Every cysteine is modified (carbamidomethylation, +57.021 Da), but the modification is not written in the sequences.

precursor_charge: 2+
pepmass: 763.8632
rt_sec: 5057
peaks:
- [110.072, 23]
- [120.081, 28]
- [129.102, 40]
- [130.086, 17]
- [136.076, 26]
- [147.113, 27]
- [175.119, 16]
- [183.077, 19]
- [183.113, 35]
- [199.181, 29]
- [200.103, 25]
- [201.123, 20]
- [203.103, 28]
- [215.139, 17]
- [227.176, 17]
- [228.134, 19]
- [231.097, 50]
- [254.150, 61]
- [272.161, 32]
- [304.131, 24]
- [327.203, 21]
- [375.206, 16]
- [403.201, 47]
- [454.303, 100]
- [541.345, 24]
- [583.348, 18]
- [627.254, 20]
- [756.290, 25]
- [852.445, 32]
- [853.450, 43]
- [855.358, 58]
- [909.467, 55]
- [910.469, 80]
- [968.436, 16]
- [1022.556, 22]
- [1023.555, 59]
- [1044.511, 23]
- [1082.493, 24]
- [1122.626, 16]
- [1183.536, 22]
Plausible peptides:
- TELTNIVEYCER (99%)
Modified residues: only the fixed ones | Chemical formula: C64H103N17O24S | Error: +2.3 ppm | Share of listed intensity explained: 24% | Taxon: Nematostella vectensis | Measured neutral mass: 1525.712 Da | Residues the ladder does not order: T1-E2, Y9-E11
Ion assignments: [(136.076, "Y immonium"), (175.119, "y1"), (203.103, "a2"), (231.097, "b2"), (327.203, "int(NIV)"), (627.254, "y4"), (756.290, "y5"), (855.358, "y6"), (968.436, "y7"), (1082.493, "y8"), (1183.536, "y9")]
Probably mixed in: VTAMVLGPGDEPPIK, 2+, precursor 762.41. Ions: y1 147.113, b2 201.123, b3 272.161, b4 403.201, y4 454.303, y8 852.445, y9 909.467

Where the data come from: The sample material stems from Nematostella vectensis. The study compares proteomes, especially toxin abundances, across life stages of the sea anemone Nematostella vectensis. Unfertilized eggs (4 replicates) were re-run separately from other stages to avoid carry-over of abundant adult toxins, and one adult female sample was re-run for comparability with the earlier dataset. Proteins were proteolysed with trypsin. MS2 spectra: HCD, acquired on Q Exactive.